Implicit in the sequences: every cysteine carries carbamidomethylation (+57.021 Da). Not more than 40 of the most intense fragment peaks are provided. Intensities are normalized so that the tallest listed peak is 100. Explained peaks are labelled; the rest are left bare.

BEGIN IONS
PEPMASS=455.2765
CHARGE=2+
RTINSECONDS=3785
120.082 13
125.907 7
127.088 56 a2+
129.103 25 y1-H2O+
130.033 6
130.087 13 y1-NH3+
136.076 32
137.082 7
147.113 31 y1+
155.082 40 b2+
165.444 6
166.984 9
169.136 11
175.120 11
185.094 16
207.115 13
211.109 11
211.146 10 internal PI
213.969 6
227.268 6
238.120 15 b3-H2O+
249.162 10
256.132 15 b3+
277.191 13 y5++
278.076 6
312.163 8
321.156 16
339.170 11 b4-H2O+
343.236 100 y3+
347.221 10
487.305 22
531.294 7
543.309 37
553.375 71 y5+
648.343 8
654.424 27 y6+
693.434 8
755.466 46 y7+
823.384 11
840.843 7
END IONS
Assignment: GPTTPIPVK
ID confidence: high
Molecular formula: C42H72N10O12 | Mass error: +5.9 ppm | Backbone bonds with an ion: 5 of 8 | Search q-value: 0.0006 | From protein: Pyruvate carboxylase, mitochondrial (PC, P11498) | Organism: Homo sapiens | Termini: one end was not made by the enzyme | Stretches of unproven order: G1-P2, P5-I6, P7-V8

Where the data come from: The sample was prepared from Homo sapiens. Sample conditions: material: RNA pull-down eluate; treatment: bait: biotinylated antisense HILPS RNA (control). The proteins underwent trypsin digestion. Data were collected with HCD fragmentation on Q Exactive.